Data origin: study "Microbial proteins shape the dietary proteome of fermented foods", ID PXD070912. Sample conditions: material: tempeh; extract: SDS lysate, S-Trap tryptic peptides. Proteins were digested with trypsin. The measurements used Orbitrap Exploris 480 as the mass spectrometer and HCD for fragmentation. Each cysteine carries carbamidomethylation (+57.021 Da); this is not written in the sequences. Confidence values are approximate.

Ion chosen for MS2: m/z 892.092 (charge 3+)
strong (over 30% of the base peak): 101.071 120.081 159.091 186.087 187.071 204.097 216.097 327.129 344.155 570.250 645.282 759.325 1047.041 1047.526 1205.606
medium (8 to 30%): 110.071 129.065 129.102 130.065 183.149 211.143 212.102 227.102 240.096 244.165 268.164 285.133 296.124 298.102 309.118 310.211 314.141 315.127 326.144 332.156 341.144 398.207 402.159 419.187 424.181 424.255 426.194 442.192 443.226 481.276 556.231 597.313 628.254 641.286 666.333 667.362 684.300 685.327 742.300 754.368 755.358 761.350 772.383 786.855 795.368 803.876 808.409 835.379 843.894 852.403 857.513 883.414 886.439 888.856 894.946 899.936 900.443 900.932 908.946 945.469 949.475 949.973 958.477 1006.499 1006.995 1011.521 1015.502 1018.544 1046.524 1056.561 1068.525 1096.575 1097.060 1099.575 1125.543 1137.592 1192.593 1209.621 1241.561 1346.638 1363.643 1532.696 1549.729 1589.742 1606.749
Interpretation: QSQVSELKYEGNWGPLVNPESQQG
ID confidence: firm
Formula: C116H176N32O41 | Share of listed intensity explained: 61% | Backbone bonds with an ion: 15 of 23 | Measured neutral mass: 2673.254 Da | Stretches of unproven order: Q1-S2, S5-L7, K8-E10, G11-N12, P19-E20, Q23-G24
Peak assignments:
- 204.10: y2+
- 332.16: y3+
- 419.19: y4+
- 645.28: y6+
- 759.33: y7+
- 1068.53: y10+
- 1125.54: y11+
- 216.10: b2+
- 344.16: b3+
- 443.23: b4+
- 772.38: b7+
- 1192.59: b10+
- 1363.64: b12+
- 1549.73: b13+
- 1606.75: b14+
- 803.88: b14++
- 852.40: b15++
- 908.95: b16++
- 958.48: b17++
- 1015.50: b18++
- 186.09: y2-H2O+
- 187.07: y2-NH3+
- 315.13: y3-NH3+
- 402.16: y4-NH3+
- 628.25: y6-NH3+
- 742.30: y7-NH3+
- 326.14: b3-H2O+
- 327.13: b3-NH3+
- 426.19: b4-NH3+
- 641.29: b6-H2O+
- 754.37: b7-H2O+
- 755.36: b7-NH3+
- 1046.52: b9-NH3+
- 1532.70: b13-NH3+
- 795.37: b14-NH3++
- 843.89: b15-NH3++
- 899.94: b16-H2O++
- 949.48: b17-H2O++
- 949.97: b17-NH3++
- 1006.50: b18-H2O++
- 1007.00: b18-NH3++
- 101.07: a1+
- 183.15: internal PL-CO
- 211.14: internal PL
- 212.10: internal NP
- 227.10: internal PE
- 268.16: internal GPL
- 310.21: internal PLV
- 341.14: internal NPE
- 424.26: internal PLVN
- 442.19: internal PESQ
- 570.25: internal PESQQ
- 159.09: immonium W